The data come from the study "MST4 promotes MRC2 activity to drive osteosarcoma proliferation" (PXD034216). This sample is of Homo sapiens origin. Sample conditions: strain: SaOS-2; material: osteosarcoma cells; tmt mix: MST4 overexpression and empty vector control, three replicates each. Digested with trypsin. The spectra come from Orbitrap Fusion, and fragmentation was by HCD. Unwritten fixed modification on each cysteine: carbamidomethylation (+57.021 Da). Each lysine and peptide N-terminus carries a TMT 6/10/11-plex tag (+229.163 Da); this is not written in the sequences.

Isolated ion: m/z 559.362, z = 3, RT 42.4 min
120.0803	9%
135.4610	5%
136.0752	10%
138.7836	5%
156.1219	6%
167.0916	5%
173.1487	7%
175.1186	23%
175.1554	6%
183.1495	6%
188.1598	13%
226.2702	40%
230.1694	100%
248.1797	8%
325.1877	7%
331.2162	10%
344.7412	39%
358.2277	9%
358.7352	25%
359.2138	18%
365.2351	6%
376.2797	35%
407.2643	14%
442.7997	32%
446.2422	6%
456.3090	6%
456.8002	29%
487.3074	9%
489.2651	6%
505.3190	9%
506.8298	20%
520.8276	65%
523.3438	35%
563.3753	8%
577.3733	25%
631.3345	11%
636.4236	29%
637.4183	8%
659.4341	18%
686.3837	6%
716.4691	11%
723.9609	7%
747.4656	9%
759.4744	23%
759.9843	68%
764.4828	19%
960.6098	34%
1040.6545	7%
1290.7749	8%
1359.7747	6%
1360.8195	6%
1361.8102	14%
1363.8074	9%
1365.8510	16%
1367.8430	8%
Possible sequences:
1. EKPVQLFK 0.99
Formula: C71[13C]12H137N14[15N]3O18
Monoisotopic mass: 1675.0641 Da
Explained intensity: 51%
Protein: WD repeat-containing protein 89 (WDR89, Q96FK6)
Protein positions: 104-111
Taxon: Homo sapiens
Neutral mass: 1675.064 Da
Residues whose order the peaks leave open: none
Assignments:
* 120.0803 = immonium F
* 230.1694 = intact tag
* 325.1877 = internal PVQ
* 331.2162 = a1
* 358.7352 = b2++
* 359.2138 = b1
* 376.2797 = y1
* 407.2643 = b3++
* 456.8002 = b4++
* 520.8276 = b5++
* 523.3438 = y2
* 577.3733 = b6++
* 636.4236 = y3
* 659.4341 = y7++
* 716.4691 = b2
* 747.4656 = y4-NH3
* 764.4828 = y4
* 960.6098 = y6
* 1040.6545 = b5